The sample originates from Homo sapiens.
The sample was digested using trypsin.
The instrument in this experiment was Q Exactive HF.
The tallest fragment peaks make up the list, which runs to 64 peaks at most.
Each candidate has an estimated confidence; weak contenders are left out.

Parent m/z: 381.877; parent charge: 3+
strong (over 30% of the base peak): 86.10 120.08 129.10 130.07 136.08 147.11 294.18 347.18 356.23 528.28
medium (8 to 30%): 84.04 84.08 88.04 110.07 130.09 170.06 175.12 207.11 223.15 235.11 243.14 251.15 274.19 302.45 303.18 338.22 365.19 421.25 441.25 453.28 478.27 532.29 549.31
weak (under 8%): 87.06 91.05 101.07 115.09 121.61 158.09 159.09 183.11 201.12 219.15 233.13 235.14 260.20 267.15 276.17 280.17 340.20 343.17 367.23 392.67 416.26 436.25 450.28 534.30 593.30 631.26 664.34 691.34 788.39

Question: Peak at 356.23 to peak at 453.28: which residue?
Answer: The residue matching the gap of 97.05 is proline (P), residue mass 97.05.

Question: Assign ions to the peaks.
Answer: 147.11 y1 +K, 294.18 y2 +F, 441.25 y3 +F, 528.28 y4 +S, 691.34 y5 +Y, 788.39 y6 +P, 243.14 b2 +NK, 356.23 b3 +I, 453.28 b4 +P, 129.10 y1-H2O, 130.09 y1-NH3, 276.17 y2-H2O, 338.22 b3-H2O, 436.25 b4-NH3, 87.06 a1, 207.11 internal SF-CO, 235.11 internal SF, 84.08 immonium K-NH3, 86.10 immonium L/I, 120.08 immonium F, 136.08 immonium Y

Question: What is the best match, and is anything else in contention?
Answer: NKIPYSFFK - 0.99

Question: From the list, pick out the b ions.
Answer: b2, b3 and b4.

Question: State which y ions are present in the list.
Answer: y1, y2, y3, y4, y5 and y6.

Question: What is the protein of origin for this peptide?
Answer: Sulfhydryl oxidase 1 (QSOX1, O00391), residues 364 to 372.